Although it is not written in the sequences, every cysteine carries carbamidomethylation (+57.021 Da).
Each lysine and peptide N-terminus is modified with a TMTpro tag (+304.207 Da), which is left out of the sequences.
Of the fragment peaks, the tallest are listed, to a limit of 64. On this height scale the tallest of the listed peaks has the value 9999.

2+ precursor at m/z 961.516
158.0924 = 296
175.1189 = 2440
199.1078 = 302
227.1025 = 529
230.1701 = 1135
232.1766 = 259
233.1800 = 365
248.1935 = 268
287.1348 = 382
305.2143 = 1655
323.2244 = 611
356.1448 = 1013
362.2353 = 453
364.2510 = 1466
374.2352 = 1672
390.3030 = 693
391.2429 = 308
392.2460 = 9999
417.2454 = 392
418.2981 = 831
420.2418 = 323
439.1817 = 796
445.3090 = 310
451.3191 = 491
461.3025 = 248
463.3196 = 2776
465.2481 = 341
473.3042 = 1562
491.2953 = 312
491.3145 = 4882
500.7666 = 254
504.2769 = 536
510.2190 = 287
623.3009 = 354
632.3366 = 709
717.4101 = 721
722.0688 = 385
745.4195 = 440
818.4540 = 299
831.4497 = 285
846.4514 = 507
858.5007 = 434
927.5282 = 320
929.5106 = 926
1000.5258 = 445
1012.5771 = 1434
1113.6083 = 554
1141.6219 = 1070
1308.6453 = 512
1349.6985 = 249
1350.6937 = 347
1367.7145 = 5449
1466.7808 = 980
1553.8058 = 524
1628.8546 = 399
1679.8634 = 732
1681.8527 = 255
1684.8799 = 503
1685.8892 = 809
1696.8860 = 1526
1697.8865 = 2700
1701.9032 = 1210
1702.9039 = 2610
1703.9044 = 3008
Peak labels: 175.12 = y1, 417.25 = y3, 504.28 = y4, 632.34 = y5, 745.42 = y6, 858.50 = y7, 392.25 = b1, 491.31 = b2, 717.41 = b4, 846.45 = b5, 158.09 = y1-NH3, 287.13 = y2-NH3, 1012.58 = y9-CH4SO, 1141.62 = y10-CH4SO, 1367.71 = y12-CH4SO, 1466.78 = y13-CH4SO, 473.30 = b2-H2O, 1000.53 = b7-CH4SO, 1113.61 = b8-CH4SO, 364.25 = a1, 463.32 = a2, 818.45 = a5, 929.51 = prec-CH4SO^2+, 356.14 = PEE internal, 305.21 = whole tag
Sequence: SVPEEM(+15.99)ALLQSLER
P(correct): 0.99
Modified residues: oxidation on M6 | Monoisotopic mass: 1921.0151 Da | Share of listed intensity explained: 60% | Bond coverage: 10 of 13 | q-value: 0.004 | Measured neutral mass: 1921.017 Da

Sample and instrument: Species sampled: Rattus norvegicus. Sample details: material: whole brain. The peptides result from digestion with trypsin. MS/MS on Orbitrap Fusion, fragmentation by HCD.